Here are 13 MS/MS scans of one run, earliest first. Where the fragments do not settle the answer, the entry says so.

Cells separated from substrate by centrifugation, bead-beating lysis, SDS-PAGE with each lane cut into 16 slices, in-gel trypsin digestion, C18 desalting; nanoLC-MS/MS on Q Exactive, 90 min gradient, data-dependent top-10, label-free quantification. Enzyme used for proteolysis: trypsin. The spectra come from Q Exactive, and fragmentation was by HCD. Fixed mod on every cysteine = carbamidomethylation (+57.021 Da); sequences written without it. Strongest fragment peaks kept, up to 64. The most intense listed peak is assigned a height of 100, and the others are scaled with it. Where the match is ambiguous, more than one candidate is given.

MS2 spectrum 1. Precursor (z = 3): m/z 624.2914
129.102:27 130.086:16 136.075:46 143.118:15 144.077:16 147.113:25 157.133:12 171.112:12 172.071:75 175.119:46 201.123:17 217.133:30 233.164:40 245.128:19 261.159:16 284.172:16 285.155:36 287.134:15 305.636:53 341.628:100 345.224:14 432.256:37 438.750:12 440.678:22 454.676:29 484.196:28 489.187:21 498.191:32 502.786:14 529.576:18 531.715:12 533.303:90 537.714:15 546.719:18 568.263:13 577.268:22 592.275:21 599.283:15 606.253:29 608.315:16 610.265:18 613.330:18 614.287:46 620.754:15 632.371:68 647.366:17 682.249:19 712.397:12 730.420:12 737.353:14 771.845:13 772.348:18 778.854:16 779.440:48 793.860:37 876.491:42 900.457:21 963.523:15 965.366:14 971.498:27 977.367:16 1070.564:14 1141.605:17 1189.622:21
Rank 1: NGIPFDPESPFVTSGIR plus a calcium ion in place of two protons (+37.947 Da), site not determined
Assignment confidence: probable, 90%
Competing matches: none
Species: Acetivibrio thermocellus
Assignments:
a2	144.077
b2	172.071
y1	175.119
b3	285.155
y3	345.224
y4	432.256
y8^2	438.750
y14^3	529.576
y5	533.303
y6	632.371
b6	682.249
y7	779.440
y14^2	793.860
y8	876.491
y9	963.523
b9-18	977.367
y11	1189.622

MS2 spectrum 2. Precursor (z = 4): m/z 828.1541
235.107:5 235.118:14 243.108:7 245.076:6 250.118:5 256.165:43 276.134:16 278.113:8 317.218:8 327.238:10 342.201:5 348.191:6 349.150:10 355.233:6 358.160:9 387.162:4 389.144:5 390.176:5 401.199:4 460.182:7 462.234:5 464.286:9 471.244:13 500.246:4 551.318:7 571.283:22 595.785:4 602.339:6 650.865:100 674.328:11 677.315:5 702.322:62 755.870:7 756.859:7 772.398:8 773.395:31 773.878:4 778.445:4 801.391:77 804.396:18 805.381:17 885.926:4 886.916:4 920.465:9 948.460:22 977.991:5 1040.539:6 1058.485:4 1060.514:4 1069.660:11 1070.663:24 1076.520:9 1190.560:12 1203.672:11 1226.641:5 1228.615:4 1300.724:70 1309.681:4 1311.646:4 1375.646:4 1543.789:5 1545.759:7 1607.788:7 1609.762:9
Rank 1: DRDIAMVFQNYALYPHM(ox)SVFDNISFGLK picked at isotope +2
Assignment confidence: probable, 95%
Competing matches: none
Mods: oxidation on M17; Formula: C151H223N37O43S2; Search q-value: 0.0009; Species: Coprothermobacter proteolyticus; Order taken from the database: D1-D3, A12-L13, H16-M17, S18-V19, F20-D21, N22-I23, G26-K28
Assignments:
y3	317.218
int. YAL	348.191
int. NYA	349.150
b3	387.162
int. FQN	390.176
b7^2	401.199
int. NYAL	462.234
y4	464.286
b4	500.246
y5	551.318
b5	571.283
b10^2	595.785
a6	674.328
b11^2	677.315
b6	702.322
y13^2	755.870
y14-64^2	772.398
a7	773.395
y7	778.445
b7	801.391
y14^2	804.396
y15^2	885.926
a8	920.465
b8	948.460
y17^2	977.991
y9	1040.539
b9	1076.520
b10	1190.560
y11	1226.641
y12-64	1309.681
y14-64	1543.789
y14	1607.788

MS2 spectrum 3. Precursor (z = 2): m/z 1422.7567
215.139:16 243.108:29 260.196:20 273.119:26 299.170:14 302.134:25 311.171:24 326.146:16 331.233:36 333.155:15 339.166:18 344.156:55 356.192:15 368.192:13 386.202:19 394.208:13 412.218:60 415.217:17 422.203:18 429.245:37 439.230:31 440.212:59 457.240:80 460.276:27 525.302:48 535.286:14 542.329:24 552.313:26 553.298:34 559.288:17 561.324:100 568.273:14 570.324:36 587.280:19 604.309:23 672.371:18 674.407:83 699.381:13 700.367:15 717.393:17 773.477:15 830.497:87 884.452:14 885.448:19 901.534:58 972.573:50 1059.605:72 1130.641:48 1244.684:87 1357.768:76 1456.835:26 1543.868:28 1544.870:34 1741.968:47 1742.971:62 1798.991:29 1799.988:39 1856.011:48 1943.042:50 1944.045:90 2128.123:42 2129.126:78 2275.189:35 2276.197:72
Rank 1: LVGN(deam)AIFGQSGGPTSVINASAAGVITEALK picked at isotope +1
Assignment confidence: probable, 85%
Competing matches: none
Mods: deamidation on N4; Formula: C125H207N33O42; Species: Thermoclostridium stercorarium; Order taken from the database: L1-I6, G8-Q9, P13-T14, L29-K30
Assignments:
int. IT	215.139
y2	260.196
int. GQS	273.119
int. INA	299.170
int. TEA	302.134
y3	331.233
int. FGQ	333.155
int. NASA	344.156
int. INAS	386.202
int. ITEA	415.217
y4	460.276
y5	561.324
y6	674.407
y7	773.477
y8	830.497
b9-17	884.452
b9-17 M+1	885.448
y9	901.534
y10	972.573
y11	1059.605
y12	1130.641
y13	1244.684
y14	1357.768
y15	1456.835
y16	1543.868
y16 M+1	1544.870
y18	1741.968
y18 M+1	1742.971
y19	1798.991
y19 M+1	1799.988
y20	1856.011
y21	1943.042
y21 M+1	1944.045
y23	2128.123
y23 M+1	2129.126
y24	2275.189
y24 M+1	2276.197

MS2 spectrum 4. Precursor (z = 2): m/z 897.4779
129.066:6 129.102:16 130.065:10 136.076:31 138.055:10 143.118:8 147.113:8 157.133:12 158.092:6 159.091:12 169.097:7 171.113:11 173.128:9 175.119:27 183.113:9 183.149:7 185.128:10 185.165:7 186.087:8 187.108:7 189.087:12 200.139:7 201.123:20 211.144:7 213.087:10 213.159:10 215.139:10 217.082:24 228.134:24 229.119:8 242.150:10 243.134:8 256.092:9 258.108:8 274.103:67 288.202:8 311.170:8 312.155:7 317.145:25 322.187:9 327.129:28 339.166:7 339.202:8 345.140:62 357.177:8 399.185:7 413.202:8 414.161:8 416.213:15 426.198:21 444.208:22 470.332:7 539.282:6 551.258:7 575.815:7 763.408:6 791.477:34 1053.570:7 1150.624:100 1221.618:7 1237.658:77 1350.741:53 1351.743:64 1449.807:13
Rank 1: SEGAVLSPFDSW(kyn)LILR
Assignment confidence: probable, 85%
Competing matches: none
Mods: oxidation to kynurenine on W12; Formula: C82H128N20O25; Precursor error: +3.0 ppm; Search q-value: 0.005; Species: Acetivibrio thermocellus; Order taken from the database: S1-E2, F9-D10, S11-I14
Assignments:
int. GA	129.066
int. AV-28	143.118
y1-17	158.092
immonium W	159.091
int. AV	171.113
int. LS-28	173.128
y1	175.119
int. LS-18	183.113
int. VL-28	185.165
a2	189.087
int. LS	201.123
int. VL	213.159
b2	217.082
int. GAV	228.134
b3-18	256.092
int. EGA	258.108
b3	274.103
y2	288.202
a4	317.145
b4-18	327.129
b4	345.140
int. EGAV	357.177
a5	416.213
b5-18	426.198
b5	444.208
b6-18	539.282
y9^2	575.815
y6	791.477
y8	1053.570
y9	1150.624
y10	1237.658
y11	1350.741
y11 M+1	1351.743
y12	1449.807

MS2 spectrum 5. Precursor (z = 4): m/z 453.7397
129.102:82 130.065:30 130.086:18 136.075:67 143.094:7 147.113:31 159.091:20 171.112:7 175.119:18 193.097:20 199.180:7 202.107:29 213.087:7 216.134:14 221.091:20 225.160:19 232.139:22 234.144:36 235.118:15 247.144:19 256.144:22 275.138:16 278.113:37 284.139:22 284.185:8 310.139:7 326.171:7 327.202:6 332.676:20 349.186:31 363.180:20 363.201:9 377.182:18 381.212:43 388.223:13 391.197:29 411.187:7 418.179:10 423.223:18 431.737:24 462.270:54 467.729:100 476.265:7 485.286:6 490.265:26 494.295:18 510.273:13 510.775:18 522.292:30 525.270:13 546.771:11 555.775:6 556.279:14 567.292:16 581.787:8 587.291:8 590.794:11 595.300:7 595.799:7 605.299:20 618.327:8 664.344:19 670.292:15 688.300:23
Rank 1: LGYGVLPPDLVPWFSK plus an aluminium ion in place of three protons (+23.958 Da), site not determined
Assignment confidence: probable, 90%
Competing matches: none
Species: Coprothermobacter proteolyticus
Assignments:
y1-18	129.102
y1-17	130.086
immonium Y	136.075
y1	147.113
immonium W	159.091
b2	171.112
y2-18	216.134
y2	234.144
int. GYG	278.113
y5^2	332.676
y3-18	363.201
int. GYGV	377.182
y3	381.212
b4	391.197
a5	462.270
b5	490.265
y4	567.292
y10^2	605.299
y5	664.344

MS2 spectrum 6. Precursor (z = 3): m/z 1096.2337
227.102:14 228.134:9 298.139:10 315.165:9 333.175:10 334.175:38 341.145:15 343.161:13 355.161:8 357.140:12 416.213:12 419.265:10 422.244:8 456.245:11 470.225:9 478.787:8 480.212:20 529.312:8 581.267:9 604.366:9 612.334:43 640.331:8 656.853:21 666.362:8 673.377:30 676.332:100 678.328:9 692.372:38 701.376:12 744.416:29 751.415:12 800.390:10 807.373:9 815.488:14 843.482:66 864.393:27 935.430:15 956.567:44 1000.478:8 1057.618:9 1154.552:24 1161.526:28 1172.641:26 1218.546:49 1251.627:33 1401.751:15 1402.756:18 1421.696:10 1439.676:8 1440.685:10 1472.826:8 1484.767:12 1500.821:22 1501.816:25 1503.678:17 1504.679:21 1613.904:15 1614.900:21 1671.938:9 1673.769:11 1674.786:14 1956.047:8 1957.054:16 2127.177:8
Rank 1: RW(kyn)NLVAVITDGTAVLGLGDIGPEAGMPVM(ox)EGK
Assignment confidence: probable, 85%
Competing matches: none
Mods: oxidation to kynurenine on W2 and oxidation on M29; Formula: C143H236N38O46S2; Precursor error: +1.7 ppm; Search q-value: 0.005; Species: Acetivibrio thermocellus; Order taken from the database: R1-V5, G11-A13, G16-L17, G18-D19, P22-E23, P27-V28, E30-K32
Assignments:
int. PE	227.102
int. NL	228.134
int. PEA	298.139
y3-18	315.165
y3	333.175
int. GLGD	343.161
int. GPEA	355.161
y4-64	416.213
b7^2	422.244
b8^2	478.787
y4	480.212
b9^2	529.312
y11^2	581.267
y6-64	612.334
b12-18^2	656.853
b5	673.377
y6	676.332
b13-18^2	692.372
b13^2	701.376
b6	744.416
y8-64	800.390
y7	807.373
a7	815.488
b7	843.482
y8	864.393
y9	935.430
b8	956.567
y10-64	1000.478
b9	1057.618
y12-64	1154.552
y11	1161.526
b10	1172.641
y12	1218.546
b13	1401.751
b13 M+1	1402.756
y15-64	1439.676
y15-64 M+1	1440.685
a14	1472.826
b14	1500.821
b14 M+1	1501.816
y15	1503.678
y15 M+1	1504.679
b15	1613.904
b15 M+1	1614.900
b19	1956.047
b19 M+1	1957.054

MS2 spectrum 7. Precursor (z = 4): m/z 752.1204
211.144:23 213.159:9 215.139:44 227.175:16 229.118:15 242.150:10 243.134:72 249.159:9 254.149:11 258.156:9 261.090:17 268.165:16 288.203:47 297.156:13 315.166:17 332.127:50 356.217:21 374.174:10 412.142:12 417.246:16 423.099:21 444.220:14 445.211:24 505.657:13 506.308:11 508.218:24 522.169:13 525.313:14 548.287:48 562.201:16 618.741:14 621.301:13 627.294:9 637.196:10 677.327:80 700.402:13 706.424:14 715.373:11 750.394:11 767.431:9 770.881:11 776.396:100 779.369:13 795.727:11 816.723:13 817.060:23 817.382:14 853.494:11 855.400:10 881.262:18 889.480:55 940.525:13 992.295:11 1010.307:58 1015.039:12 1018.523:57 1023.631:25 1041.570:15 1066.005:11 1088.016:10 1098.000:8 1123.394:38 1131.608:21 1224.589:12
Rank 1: AMELLPLGPVVIIDTPGIDDEGTLGEM(ox)R with a potassium ion in place of a proton (+37.956 Da) (unlocalised)
Assignment confidence: uncertain, 40%
Competing matches: none
Assignments:
y2-64	258.156
b3	332.127
y4-64	444.220
b4	445.211
y4	508.218
y5	621.301
y7-64	715.373
y7	779.369
y23^2	1224.589

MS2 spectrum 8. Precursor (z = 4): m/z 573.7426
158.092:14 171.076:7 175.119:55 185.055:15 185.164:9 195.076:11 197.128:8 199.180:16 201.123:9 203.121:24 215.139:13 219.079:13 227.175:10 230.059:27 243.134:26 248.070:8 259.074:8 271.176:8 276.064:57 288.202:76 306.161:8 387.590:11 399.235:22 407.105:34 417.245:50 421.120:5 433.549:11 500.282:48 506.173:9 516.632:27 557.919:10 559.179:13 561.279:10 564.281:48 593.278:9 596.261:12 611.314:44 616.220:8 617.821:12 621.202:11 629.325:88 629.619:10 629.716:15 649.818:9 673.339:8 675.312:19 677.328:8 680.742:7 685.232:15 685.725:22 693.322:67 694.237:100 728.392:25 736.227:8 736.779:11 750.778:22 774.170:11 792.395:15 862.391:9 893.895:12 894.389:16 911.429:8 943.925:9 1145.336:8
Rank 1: no peptide assigned

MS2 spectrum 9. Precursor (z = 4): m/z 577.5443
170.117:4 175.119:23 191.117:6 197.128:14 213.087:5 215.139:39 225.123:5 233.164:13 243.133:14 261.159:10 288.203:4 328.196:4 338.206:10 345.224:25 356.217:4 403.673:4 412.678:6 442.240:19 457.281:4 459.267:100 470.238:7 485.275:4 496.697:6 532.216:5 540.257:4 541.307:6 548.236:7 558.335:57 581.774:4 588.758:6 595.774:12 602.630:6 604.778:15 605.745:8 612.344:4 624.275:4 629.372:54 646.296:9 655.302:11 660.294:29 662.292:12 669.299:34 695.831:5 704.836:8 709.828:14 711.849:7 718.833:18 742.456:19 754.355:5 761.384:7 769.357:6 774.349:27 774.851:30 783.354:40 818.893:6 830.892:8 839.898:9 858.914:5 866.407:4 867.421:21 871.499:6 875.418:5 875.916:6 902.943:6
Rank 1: unassigned

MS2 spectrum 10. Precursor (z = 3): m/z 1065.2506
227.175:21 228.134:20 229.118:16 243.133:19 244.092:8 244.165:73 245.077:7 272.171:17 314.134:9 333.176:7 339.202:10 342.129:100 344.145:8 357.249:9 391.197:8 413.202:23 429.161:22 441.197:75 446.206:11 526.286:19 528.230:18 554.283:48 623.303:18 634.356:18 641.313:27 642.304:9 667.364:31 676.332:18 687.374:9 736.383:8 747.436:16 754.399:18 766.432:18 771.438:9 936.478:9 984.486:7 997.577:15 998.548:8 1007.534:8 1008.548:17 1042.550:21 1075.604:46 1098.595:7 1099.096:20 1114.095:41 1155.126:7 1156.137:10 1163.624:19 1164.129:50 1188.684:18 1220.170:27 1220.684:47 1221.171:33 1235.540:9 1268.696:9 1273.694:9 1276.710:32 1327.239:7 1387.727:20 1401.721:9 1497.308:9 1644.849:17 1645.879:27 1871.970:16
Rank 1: LSPDEVLLVVNAANIEKDFQHILNYLPK picked at isotope +1
Assignment confidence: secure, 99%
Competing matches: none
Mods: none; Formula: C147H234N36O43; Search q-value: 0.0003; Species: Coprothermobacter proteolyticus; Order taken from the database: L1-D4, E5-V6, V10-N11, N14-I15, E16-K17, D18-Q20, H21-I22, N24-Y25, P27-K28
Assignments:
y2	244.165
int. PDE	342.129
int. DEV	344.145
y3	357.249
int. KDF	391.197
b4	413.202
int. SPDE	429.161
int. PDEV	441.197
int. PDEVL	554.283
b6-18	623.303
y5	634.356
b6	641.313
int. PDEVLL	667.364
b7-18	736.383
y6	747.436
b7	754.399
y8	997.577
y17-18^2	998.548
y17^2	1007.534
b20^2	1098.595
b20^2 M+1	1099.096
y19^2	1114.095
y20-17^2	1155.126
y20^2	1163.624
y20^2 M+1	1164.129
y21^2	1220.170
y22^2	1276.710
y11	1387.727
y13	1644.849
y15	1871.970

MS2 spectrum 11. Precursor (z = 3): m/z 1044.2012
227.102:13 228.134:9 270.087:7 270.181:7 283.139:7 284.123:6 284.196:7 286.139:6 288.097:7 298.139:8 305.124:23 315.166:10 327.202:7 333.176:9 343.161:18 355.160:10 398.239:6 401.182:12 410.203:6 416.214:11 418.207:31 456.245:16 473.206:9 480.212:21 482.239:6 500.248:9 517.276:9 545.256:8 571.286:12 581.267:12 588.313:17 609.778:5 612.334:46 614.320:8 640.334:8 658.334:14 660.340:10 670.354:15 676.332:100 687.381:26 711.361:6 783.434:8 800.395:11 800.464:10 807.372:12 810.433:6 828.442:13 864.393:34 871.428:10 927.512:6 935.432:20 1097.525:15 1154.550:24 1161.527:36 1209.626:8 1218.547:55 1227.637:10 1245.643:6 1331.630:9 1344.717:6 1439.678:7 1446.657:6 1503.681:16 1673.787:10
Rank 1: W(kyn)NLVAVITDGTAVLGLGDIGPEAGMPVM(ox)EGK
Assignment confidence: probable, 90%
Competing matches: none
Mods: oxidation to kynurenine on W1 and oxidation on M28; Formula: C137H224N34O45S2; Precursor error: +2.9 ppm; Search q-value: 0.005; Species: Acetivibrio thermocellus; Order taken from the database: W1-N2, T8-A12, G15-L16, P21-E22, P26-V27, E29-K31
Assignments:
int. PE	227.102
int. NL	228.134
int. VAV	270.181
int. GPE	284.123
int. LVA	284.196
int. LGD	286.139
b2-17	288.097
int. PEA	298.139
b2	305.124
y3-18	315.166
int. NLV	327.202
y3	333.176
int. GLGD	343.161
int. GPEA	355.160
int. NLVA	398.239
b3-17	401.182
y4-64	416.214
b3	418.207
int. PVM(ox)E	473.206
y4	480.212
b4-17	500.248
b4	517.276
b5-17	571.286
y11^2	581.267
b5	588.313
y12^2	609.778
y6-64	612.334
b6-17	670.354
y6	676.332
b6	687.381
b7-17	783.434
y8-64	800.395
b7	800.464
y7	807.372
y8	864.393
y9-64	871.428
y9	935.432
y11-64	1097.525
y12-64	1154.550
y11	1161.527
y12	1218.547
b12-18	1227.637
b12	1245.643
y13	1331.630
b13	1344.717
y15-64	1439.678
y14	1446.657
y15	1503.681
y17	1673.787

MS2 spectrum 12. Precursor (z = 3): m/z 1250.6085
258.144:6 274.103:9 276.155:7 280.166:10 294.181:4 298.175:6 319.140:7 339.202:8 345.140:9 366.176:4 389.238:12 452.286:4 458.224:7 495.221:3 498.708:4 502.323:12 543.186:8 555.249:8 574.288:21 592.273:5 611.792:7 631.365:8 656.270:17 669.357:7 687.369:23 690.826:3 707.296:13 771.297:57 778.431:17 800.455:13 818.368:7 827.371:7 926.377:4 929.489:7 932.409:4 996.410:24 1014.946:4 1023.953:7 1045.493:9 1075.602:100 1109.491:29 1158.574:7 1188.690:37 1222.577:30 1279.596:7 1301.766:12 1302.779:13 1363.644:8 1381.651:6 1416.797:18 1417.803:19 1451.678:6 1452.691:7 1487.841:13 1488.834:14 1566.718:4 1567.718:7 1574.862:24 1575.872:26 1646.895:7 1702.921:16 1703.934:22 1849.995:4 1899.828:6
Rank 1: M(ox)EEHLDPGALLGTADSMN(deam)FGASADILPTVFEILEK picked at isotope +1
Assignment confidence: uncertain, 50%
Competing matches: M(ox)EEHLDPGALLGTADSMNFGASADILPTVFEILEK picked at isotope +2 - uncertain, 40%
A deamidated peptide is hard to tell from a heavier isotope of the unmodified one.
Species: Methanothermobacter thermautotrophicus
Assignments, taking the likeliest candidate:
y2-18	258.144
int. ADS	274.103
y2	276.155
int. PTV-18	280.166
int. PTV	298.175
int. PGAL	339.202
int. GTAD	345.140
int. HLD	366.176
y3	389.238
int. PGALL	452.286
int. EHLD	495.221
b9^2	498.708
y4	502.323
b4	543.186
b10^2	555.249
int. PTVFE	574.288
b5-64	592.273
b11^2	611.792
y5	631.365
b5	656.270
int. PTVFEI	687.369
b13^2	690.826
b6-64	707.296
b6	771.297
y6	778.431
b16-18^2	818.368
b16^2	827.371
b9-64	932.409
b9	996.410
b10-64	1045.493
y9	1075.602
b10	1109.491
b11-64	1158.574
y10	1188.690
b11	1222.577
b12	1279.596
y11	1301.766
y11 M+1	1302.779
y12	1416.797
y12 M+1	1417.803
b14	1451.678
b14 M+1	1452.691
y13	1487.841
y13 M+1	1488.834
b15	1566.718
b15 M+1	1567.718
y14	1574.862
y14 M+1	1575.872
y16	1702.921
y16 M+1	1703.934
y17	1849.995

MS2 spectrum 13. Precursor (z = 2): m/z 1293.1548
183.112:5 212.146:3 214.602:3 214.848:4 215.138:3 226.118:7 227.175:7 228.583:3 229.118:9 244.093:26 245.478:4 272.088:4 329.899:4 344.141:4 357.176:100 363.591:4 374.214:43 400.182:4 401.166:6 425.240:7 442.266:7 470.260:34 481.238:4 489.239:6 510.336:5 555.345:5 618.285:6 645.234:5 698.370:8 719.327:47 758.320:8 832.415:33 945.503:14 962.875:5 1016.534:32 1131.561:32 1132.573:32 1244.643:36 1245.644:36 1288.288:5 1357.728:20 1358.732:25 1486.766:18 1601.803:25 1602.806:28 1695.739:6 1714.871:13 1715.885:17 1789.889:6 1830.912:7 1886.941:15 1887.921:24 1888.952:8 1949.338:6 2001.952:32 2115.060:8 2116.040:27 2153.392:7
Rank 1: LDQILDGDLDELIDALITEDQAR picked at isotope +1
Assignment confidence: secure, 99%
Competing matches: none
Mods: none; Formula: C110H182N28O43; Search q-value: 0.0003; Species: Thermoclostridium stercorarium; Order taken from the database: L1-D2, G7-D8, Q21-R23
Assignments:
int. IT	215.138
int. IL	227.175
b2	229.118
int. DQ	244.093
b3	357.176
y3	374.214
int. LDGD	401.166
a4	442.266
b4	470.260
y4	489.239
y5	618.285
b6	698.370
y6	719.327
y7	832.415
y8	945.503
y9	1016.534
y10	1131.561
y10 M+1	1132.573
y11	1244.643
y11 M+1	1245.644
y12	1357.728
y12 M+1	1358.732
y13	1486.766
y14	1601.803
y14 M+1	1602.806
y15	1714.871
y15 M+1	1715.885
y17	1886.941
y18	2001.952
y19	2115.060